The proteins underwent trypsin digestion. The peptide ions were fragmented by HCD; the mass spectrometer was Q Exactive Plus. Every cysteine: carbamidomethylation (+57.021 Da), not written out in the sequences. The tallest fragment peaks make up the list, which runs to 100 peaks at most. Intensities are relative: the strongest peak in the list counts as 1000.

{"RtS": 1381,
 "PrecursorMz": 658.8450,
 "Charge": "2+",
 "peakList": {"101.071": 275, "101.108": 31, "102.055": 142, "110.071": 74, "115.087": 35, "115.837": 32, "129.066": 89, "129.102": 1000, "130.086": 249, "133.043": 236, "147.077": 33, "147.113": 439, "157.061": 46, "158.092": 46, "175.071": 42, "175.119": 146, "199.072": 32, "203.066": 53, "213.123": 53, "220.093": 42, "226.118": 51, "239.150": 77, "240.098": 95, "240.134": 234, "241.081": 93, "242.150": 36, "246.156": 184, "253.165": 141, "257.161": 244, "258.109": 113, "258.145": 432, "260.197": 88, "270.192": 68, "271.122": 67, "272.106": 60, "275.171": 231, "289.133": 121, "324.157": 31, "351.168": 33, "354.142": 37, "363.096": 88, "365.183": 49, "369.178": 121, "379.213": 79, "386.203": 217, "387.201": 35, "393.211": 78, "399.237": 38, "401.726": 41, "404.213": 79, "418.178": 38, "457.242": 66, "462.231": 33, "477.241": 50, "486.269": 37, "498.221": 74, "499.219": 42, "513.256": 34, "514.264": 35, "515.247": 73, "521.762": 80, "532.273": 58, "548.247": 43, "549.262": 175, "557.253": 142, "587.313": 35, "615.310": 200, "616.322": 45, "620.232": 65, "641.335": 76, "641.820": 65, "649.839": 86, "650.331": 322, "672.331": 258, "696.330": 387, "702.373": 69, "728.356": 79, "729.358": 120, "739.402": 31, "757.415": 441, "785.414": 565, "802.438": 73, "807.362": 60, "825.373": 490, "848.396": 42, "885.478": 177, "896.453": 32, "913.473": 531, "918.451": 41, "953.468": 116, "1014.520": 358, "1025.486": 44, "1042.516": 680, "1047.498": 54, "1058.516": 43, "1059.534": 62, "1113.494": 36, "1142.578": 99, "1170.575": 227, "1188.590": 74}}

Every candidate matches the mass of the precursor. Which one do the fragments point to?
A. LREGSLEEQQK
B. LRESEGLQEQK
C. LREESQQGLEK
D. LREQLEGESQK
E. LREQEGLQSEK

Best fit: B

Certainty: 99%
Fragment ions: Imm-Q = 101.07, Imm-K = 101.11, Imm-E = 102.06, y1-H2O = 129.10, y1-NH3 = 130.09, y1 = 147.11, internal-QE-H2O = 240.10, internal-LQ = 242.15, b2-NH3 = 253.17, y2-H2O = 257.16, internal-QE = 258.11, y2-NH3 = 258.15, b2 = 270.19, y2 = 275.17, y3-H2O = 386.20, b7++ = 393.21, b3 = 399.24, y3 = 404.21, b8++ = 457.24, b4 = 486.27, y4-H2O = 514.26, y4-NH3 = 515.25, b9++ = 521.76, y4 = 532.27, a5 = 587.31, b5 = 615.31, precursor-H2O++ = 649.84, precursor-NH3++ = 650.33, b6 = 672.33, y6 = 702.37, a7 = 757.42, b7 = 785.41, a8 = 885.48, b8-NH3 = 896.45, b8 = 913.47, y8 = 918.45, a9 = 1014.52, b9-NH3 = 1025.49, b9 = 1042.52, y9 = 1047.50, a10 = 1142.58, b10 = 1170.58